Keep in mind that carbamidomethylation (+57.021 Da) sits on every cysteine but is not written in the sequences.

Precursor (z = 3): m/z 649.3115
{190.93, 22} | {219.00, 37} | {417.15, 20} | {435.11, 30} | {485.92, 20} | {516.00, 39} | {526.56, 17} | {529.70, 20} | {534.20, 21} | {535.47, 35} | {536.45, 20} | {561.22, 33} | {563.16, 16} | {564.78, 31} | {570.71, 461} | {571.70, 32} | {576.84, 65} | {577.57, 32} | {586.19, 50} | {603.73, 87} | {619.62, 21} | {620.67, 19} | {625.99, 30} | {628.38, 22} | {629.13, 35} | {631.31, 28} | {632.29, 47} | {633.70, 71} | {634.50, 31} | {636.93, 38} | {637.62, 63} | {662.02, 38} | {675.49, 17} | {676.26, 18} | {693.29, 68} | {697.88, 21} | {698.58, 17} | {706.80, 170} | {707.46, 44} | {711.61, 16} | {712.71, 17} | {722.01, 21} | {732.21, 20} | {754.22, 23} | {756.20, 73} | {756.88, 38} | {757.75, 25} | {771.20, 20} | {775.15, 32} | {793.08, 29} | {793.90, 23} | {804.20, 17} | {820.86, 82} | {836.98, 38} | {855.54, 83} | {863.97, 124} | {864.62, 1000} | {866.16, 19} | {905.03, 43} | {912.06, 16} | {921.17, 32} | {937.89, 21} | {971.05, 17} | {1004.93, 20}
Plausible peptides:
  AFSEVQMSGLWDEYKR (fairly high)
Theoretical neutral mass: 1944.9040 Da | Mass error: +4.5 ppm | Share of listed intensity explained: 53% | Protein's organism: Trichococcus patagoniensis
Ions assigned: 706.80 [y11++]; 820.86 [y13++]; 864.62 [y14++]; 219.00 [b2+]; 435.11 [b4+]; 534.20 [b5+]; 693.29 [y5-NH3+]; 855.54 [y14-H2O++]; 570.71 [y14-H2O+++]; 417.15 [b4-H2O+]

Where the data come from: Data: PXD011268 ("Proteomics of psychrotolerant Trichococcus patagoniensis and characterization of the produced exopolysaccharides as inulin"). Organism of origin: Trichococcus patagoniensis. Sample conditions: strain: DSM 18806T; material: cells; treatment: growth at 0 °C; extract: French press lysate, in-gel tryptic digest; fraction: gel slice b. Protease used: trypsin. The measurements used LTQ Orbitrap as the mass spectrometer and CID for fragmentation. Low-resolution MS/MS; allow 0.5 m/z on fragment masses.